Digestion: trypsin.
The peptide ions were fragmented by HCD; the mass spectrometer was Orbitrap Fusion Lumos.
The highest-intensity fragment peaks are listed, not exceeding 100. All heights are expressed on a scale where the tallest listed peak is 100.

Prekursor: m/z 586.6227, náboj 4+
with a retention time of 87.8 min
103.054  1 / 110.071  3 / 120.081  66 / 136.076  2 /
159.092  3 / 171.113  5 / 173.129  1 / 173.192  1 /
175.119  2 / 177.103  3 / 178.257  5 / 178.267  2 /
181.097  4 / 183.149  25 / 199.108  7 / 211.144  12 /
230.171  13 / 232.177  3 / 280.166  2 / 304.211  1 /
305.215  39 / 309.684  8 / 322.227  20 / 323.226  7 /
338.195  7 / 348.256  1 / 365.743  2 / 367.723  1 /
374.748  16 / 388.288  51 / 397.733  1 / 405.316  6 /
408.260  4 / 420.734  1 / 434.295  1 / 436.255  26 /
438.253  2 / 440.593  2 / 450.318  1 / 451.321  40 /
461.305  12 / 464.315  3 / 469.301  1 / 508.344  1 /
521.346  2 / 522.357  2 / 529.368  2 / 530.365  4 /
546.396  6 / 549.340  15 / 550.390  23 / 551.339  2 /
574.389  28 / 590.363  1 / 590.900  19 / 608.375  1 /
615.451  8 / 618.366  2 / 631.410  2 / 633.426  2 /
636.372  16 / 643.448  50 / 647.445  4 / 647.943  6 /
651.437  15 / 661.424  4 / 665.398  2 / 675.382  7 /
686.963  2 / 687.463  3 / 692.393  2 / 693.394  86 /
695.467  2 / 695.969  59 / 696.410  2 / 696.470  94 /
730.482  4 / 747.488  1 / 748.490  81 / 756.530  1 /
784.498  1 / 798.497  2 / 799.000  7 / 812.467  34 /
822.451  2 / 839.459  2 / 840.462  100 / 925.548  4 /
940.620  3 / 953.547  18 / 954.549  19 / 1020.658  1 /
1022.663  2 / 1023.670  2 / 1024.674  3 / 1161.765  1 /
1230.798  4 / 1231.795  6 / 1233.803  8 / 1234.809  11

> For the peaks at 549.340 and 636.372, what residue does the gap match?
A difference of 87.032 is observed; it matches serine (S), residue mass 87.032.

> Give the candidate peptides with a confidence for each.
1) [TMTpro]-MLSGFIPLK[TMTpro]PTVK[TMTpro] (99%)

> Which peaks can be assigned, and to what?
{"imm F": 120.081, "internal PT-28": 171.113, "internal PT-18": 181.097, "internal IP-28": 183.149, "internal PT": 199.108, "internal IP": 211.144, "tag ion": 305.215, "y4-18^2": 365.743, "y4^2": 374.748, "a1": 408.260, "y1-17": 434.295, "b1": 436.255, "y1": 451.321, "y7^3": 464.315, "a2": 521.346, "internal K[TMTpro]P": 530.365, "internal LK[TMTpro]": 546.396, "b2": 549.340, "y2": 550.390, "y5^2": 590.900, "a3": 608.375, "b3-18": 618.366, "internal K[TMTpro]PT": 631.410, "y3-18": 633.426, "b3": 636.372, "internal PLK[TMTpro]": 643.448, "y6^2": 647.445, "y6^2 13C": 647.943, "y3": 651.437, "a4": 665.398, "b4-18": 675.382, "y7-18^2": 686.963, "y7-18^2 13C": 687.463, "b4": 693.394, "y7^2": 695.969, "y7^2 13C": 696.470, "y4-18": 730.482, "y4": 748.490, "internal IPLK[TMTpro]": 756.530, "b9^2": 798.497, "a5": 812.467, "b5-18": 822.451, "b5": 840.462, "a6": 925.548, "internal PLK[TMTpro]PTV": 940.620, "b6": 953.547, "b6 13C": 954.549}

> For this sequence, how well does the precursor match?
Calculated m/z: 586.6218; error: +1.5 ppm.